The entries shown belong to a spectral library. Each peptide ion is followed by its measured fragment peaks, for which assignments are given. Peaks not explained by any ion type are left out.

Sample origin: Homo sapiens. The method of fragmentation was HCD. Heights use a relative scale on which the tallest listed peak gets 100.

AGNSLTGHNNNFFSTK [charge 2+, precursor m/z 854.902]
120.081 23 Imm-F
129.102 36 y1-H2O
130.087 17 y1-NH3
147.113 35 y1
230.150 16 y2-H2O
248.161 53 y2
312.130 26 b4-H2O
330.141 37 b4
335.193 98 y3
482.261 61 y4
629.333 24 y5
633.795 19 y11(2+)
634.298 21 y11(2+) M+1
710.357 25 a8
733.857 16 y13(2+)
734.355 21 y13(2+) M+1
738.357 29 b8
790.877 17 y14(2+)
845.899 40 prec-H2O(2+)
846.398 93 prec-NH3(2+)
857.412 20 y7
971.458 69 y8
1080.484 22 b11
1108.508 42 y9
1165.540 77 y10
1227.552 31 b12
1249.566 16 y11-NH3
1266.590 100 y11
1374.622 35 b13
ID confidence: 0.99